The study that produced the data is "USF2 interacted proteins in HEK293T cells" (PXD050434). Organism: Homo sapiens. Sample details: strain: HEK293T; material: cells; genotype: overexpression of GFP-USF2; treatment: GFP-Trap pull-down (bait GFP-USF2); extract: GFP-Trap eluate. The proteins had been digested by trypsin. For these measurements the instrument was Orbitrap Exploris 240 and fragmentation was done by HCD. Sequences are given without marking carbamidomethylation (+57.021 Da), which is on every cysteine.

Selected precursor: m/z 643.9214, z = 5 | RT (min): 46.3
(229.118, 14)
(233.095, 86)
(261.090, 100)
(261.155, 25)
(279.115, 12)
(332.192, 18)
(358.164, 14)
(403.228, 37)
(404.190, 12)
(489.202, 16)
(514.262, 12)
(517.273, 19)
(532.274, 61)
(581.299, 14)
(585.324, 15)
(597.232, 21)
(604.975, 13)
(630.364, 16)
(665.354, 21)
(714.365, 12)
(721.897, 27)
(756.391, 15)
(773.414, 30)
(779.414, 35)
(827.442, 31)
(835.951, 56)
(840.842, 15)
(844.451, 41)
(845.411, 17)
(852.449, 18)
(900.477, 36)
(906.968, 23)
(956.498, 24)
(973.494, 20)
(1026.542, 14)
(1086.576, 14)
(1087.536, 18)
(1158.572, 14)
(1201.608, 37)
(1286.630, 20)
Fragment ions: 956.498 = b17++; 906.968 = b16++; 665.354 = b11++; 852.449 = y7; 581.299 = b15+++; 604.975 = b16+++
First choice: NIRDDEGFIIRHFAGAVCYETTQFVEK (low)
Precursor neutral mass: 3214.571 Da